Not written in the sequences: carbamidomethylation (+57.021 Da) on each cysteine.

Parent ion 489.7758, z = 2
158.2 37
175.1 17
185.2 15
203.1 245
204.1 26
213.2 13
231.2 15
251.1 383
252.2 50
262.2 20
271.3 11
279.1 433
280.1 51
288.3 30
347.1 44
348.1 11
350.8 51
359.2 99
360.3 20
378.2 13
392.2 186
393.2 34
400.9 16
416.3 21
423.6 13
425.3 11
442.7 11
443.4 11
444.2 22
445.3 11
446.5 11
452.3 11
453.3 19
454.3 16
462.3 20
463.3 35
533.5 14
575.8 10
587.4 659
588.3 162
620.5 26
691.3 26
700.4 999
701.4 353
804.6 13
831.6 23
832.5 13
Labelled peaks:
  288.3 y2
  359.2 y3
  587.4 y5
  700.4 y6
  350.8 y6++
  831.6 y7
  416.3 y7++
  279.1 b2
  392.2 b3
  620.5 b5
  691.3 b6
  158.2 y1-NH3
  251.1 a2
  463.3 a4
  360.3 y3 iso1
  393.2 b3 iso1
  588.3 y5 iso1
  701.4 y6 iso1
  832.5 y7 iso1
Top candidate: FMIVEALR (confidence 99%)
Elemental formula: C45H75N11O11S | Monoisotopic mass: 977.5368 Da | Mass error: +0.2 ppm | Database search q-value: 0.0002

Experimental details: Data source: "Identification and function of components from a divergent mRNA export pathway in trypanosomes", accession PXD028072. The biological source of the sample is Trypanosoma cruzi Dm28c. Sample details: strain: Dm28c; genotype: wild type. The protein sample was treated with trypsin for digestion. The experiment used LTQ Orbitrap XL ETD as its mass spectrometer. The fragment scans are low resolution (about ±0.5 m/z).